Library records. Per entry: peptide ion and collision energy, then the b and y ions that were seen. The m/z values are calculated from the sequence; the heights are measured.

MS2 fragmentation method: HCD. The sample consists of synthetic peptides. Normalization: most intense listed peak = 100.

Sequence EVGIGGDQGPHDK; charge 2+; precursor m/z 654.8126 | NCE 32
147.113 4 y1+
229.118 10 b2+
262.140 7 y2+
286.140 22 b3+
399.199 4 y3+
427.194 2 y8++
455.704 13 y9++
496.251 11 y4+
512.246 6 y10++
540.757 13 y11++
553.273 14 y5+
590.291 2 y12++
681.331 13 y6+
796.358 5 y7+
853.380 16 y8+
910.401 100 y9+
1023.485 7 y10+
1080.507 33 y11+

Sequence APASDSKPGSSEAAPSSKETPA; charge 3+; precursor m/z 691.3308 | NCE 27
169.097 35 b2+
187.108 90 y2+
240.134 17 b3+
288.155 9 y3+
327.166 7 b4+
408.709 89 y8++
442.193 10 b5+
444.227 11 y9++
449.717 1 b10++
493.233 2 b11++
529.225 7 b6+
544.267 2 y11++
545.293 2 y5+
557.754 27 b12++
593.273 63 b13++
628.791 69 b14++
632.325 6 y6+
657.320 12 b7+
677.318 3 b15++
708.336 5 y15++
719.357 8 y7+
720.834 2 b16++
764.350 1 b17++
772.384 5 y16++
815.900 8 y17++
816.410 100 y8+
828.397 2 b18++
873.413 6 y18++
887.447 13 y9+
892.919 6 b19++
898.427 2 b10+
916.929 17 y19++
943.442 38 b20++
952.448 33 y20++
958.484 6 y10+
985.458 1 b11+
1000.974 3 y21++
1114.501 4 b12+
1185.538 6 b13+
1256.575 16 b14+
1415.665 2 y15+

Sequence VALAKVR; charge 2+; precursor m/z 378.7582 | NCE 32
171.113 32 b2+
175.119 32 y1+
237.163 6 y4++
274.187 9 y2+
284.197 4 b3+
293.705 22 y5++
329.224 25 y6++
402.282 29 y3+
473.319 100 y4+
483.329 2 b5+
586.404 77 y5+
657.441 54 y6+